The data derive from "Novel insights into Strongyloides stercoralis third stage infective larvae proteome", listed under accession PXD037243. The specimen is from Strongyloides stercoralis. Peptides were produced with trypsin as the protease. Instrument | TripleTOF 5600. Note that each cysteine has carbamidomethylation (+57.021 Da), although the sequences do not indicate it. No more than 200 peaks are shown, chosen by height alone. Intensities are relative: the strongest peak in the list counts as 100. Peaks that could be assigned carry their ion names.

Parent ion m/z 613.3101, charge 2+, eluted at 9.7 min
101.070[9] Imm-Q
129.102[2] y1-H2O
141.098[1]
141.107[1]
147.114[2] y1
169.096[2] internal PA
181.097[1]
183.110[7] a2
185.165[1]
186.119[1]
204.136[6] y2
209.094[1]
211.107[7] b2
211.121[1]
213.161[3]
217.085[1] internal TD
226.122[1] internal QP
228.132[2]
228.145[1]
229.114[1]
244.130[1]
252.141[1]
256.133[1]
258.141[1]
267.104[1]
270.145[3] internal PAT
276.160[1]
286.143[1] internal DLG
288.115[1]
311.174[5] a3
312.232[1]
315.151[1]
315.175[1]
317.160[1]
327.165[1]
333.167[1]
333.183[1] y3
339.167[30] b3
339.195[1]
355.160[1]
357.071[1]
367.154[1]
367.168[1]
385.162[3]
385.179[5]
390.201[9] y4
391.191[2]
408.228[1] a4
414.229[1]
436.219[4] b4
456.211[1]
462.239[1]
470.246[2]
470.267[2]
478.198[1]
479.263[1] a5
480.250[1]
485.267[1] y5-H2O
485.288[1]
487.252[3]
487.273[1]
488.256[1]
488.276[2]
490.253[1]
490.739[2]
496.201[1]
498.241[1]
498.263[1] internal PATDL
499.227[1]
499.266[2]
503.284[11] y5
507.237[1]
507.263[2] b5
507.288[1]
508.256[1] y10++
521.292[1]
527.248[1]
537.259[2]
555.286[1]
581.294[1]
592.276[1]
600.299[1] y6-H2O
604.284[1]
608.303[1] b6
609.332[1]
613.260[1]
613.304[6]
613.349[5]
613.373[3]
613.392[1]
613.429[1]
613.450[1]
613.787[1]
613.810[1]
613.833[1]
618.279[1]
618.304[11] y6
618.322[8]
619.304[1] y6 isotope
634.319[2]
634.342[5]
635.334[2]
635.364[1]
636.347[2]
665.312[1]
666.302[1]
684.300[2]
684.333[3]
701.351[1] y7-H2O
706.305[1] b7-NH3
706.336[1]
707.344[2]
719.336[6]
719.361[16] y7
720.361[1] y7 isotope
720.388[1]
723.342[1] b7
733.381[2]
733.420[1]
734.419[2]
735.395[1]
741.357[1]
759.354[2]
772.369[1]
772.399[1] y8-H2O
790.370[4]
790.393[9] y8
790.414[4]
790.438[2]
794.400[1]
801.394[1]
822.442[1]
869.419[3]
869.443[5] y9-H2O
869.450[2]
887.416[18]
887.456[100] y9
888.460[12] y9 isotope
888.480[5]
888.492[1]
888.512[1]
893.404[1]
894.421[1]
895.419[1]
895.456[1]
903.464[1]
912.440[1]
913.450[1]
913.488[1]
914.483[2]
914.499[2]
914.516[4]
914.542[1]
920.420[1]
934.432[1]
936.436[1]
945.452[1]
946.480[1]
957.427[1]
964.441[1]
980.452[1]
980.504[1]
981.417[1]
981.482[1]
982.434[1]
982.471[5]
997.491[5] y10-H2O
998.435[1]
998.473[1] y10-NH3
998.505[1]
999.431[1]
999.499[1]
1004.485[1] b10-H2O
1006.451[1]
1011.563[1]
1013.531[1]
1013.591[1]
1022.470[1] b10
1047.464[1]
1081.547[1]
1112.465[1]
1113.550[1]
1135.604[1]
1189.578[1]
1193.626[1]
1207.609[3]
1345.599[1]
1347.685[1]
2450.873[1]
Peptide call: [Gln->pyro-Glu]-QVQPATDLGEGK (prob. 0.99)
Chemical formula: C52H84N14O20
Mass error: +5.7 ppm
Matched intensity: 55%
Measured neutral mass: 1224.606 Da
Order not fixed by the main ion series: Q1-V2